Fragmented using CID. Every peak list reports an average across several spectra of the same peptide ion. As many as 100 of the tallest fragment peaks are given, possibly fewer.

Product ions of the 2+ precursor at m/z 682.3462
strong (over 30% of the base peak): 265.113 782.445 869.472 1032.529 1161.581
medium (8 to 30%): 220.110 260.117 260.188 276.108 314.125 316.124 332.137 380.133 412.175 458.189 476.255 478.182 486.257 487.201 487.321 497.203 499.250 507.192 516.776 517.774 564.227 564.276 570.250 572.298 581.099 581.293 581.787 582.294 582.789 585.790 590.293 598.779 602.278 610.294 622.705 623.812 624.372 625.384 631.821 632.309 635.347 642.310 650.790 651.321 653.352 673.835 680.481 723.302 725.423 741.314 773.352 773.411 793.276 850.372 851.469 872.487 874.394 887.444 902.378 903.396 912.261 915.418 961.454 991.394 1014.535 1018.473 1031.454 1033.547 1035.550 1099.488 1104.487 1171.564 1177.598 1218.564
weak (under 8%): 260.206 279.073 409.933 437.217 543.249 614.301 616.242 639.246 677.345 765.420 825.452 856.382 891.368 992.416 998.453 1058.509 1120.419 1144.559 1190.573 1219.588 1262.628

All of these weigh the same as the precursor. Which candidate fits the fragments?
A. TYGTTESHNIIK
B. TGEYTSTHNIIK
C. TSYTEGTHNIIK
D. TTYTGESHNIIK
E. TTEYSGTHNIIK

Choice E, TTEYSGTHNIIK. Matching b and y ions: 8 for A, 9 for B, 10 for C, 9 for D and 16 for E.

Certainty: secure, 99%
What each peak is:
260.188 → y(2)+
487.321 → y(4)+
624.372 → y(5)+
725.423 → y(6)+
782.445 → y(7)+
869.472 → y(8)+
1032.529 → y(9)+
516.776 → y(9)++
1161.581 → y(10)+
581.293 → y(10)++
1262.628 → y(11)+
631.821 → y(11)++
332.137 → b(3)+
639.246 → b(6)+
991.394 → b(9)+
1104.487 → b(10)+
765.420 → y(7)-NH3+
851.469 → y(8)-H2O+
1014.535 → y(9)-H2O+
1144.559 → y(10)-NH3+
572.298 → y(10)-H2O++
314.125 → b(3)-H2O+
564.227 → b(5)-H2O+
487.201 → b(9)-H2O++
673.835 → parent-NH3++
581.787 → y(10)++ iso1
582.294 → y(10)++ iso2
582.789 → y(10)++ iso3
1033.547 → y(9)+ iso1